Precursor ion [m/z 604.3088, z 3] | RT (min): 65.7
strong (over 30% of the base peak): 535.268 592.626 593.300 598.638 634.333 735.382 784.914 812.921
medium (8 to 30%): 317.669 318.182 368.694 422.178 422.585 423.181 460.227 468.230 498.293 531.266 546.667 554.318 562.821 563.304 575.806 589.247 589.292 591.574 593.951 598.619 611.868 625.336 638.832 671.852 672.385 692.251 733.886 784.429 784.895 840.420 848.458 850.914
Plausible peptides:
* WGTDEVKFLTVLC(+57.02)SR, secure, 99%
Mods: carbamidomethylation on C13; Monoisotopic mass: 1809.9084 Da; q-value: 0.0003; Source protein: Annexin A4 (ANXA4, P13214); Species: Bos taurus; Measured neutral mass: 1809.905 Da
Peaks accounted for: 317.669 is y_5^2, 422.178 is y_3, 535.268 is y_4, 589.292 is b_10^2, 598.638 is precursor-NH3^3, 634.333 is y_5, 638.832 is b_11^2, 733.886 is y_12^2, 735.382 is y_6, 812.921 is y_14^2, 848.458 is y_7

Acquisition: The analysed material came from Bos taurus. The sample: material: feces; setting: rewilded free-ranging herd, forest and coastal foraging; extract: microbial cell protein, in-gel tryptic digest. Enzyme used for proteolysis: trypsin. Acquisition was done on timsTOF Pro.